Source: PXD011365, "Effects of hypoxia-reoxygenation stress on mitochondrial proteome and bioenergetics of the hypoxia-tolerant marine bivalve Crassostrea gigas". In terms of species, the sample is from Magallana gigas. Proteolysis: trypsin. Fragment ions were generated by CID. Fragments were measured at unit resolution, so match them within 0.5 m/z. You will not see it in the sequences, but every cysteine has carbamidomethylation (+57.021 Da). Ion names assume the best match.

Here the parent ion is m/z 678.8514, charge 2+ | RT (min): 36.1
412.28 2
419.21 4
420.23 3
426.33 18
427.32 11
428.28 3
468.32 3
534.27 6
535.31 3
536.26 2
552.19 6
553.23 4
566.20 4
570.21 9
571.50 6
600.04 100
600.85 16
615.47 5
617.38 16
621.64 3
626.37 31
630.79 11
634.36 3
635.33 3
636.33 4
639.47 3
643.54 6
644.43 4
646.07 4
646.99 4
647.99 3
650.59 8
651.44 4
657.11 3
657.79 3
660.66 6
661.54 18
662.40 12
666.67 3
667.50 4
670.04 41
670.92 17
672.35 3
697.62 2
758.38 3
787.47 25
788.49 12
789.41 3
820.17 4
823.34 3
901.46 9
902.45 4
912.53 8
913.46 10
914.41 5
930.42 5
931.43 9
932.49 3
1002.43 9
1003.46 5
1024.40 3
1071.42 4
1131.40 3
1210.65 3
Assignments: 534.27 is y4, 552.19 is b6-H2O, 570.21 is b6, 600.04 is y11(2+), 667.50 is b7, 670.04 is precursor-H2O(2+), 787.47 is y7, 788.49 is y7 isotope, 823.34 is b9, 901.46 is y8, 902.45 is y8 isotope, 1002.43 is y9, 1003.46 is y9 isotope, 1210.65 is b12
Best match: ASPVTNPGVCQVK, 0.99
Calculated monoisotopic mass: 1355.6867 Da
Mass error: +1.1 ppm
Matched intensity: 42%
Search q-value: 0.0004
Protein match: MRH domain-containing protein (A0A8W8JJV0)
Position in protein: 665-677
Residues whose order the peaks leave open: A1-S2, P3-V4, G8-V9, C10-V12